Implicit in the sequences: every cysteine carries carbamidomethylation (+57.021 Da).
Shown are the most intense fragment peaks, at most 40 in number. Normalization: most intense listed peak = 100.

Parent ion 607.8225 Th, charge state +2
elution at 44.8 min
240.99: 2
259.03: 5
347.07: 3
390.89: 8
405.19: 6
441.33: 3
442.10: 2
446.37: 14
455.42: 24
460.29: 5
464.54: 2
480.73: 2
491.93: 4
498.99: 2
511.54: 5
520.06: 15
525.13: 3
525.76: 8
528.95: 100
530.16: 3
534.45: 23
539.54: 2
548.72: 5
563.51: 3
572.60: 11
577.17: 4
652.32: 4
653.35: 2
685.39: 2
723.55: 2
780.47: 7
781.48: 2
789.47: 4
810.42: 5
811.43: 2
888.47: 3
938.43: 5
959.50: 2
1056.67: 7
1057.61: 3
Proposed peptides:
* ASPAVRLDKEE (near certain)
Modified residues: none | Monoisotopic mass: 1213.6303 Da | Precursor error: +0.1 ppm | Bond coverage: 9 of 10 | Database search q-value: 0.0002 | From protein: Phenylalanine--tRNA ligase alpha subunit (frs2, O42870) | Organism: Schizosaccharomyces pombe | Residues the ladder does not order: R6-L7
Labelled peaks: y2-18 = 259.03, y3 = 405.19, y4 = 520.06, y9(2+) = 528.95, b10(2+) = 534.45, y10(2+) = 572.60, y6 = 789.47, b8 = 810.42, b8 iso1 = 811.43, y7 = 888.47, b9 = 938.43, y8 = 959.50, y9 = 1056.67, y9 iso1 = 1057.61

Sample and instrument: Derived from Schizosaccharomyces pombe OY26. Recorded for this sample: strain: oy26; material: whole cell lysate; extract: in-gel digest with GluC. The proteins had been digested by Glu-C. Fragment spectra were generated by CID and measured on LTQ Orbitrap Elite. The fragment scans are low resolution (about ±0.5 m/z).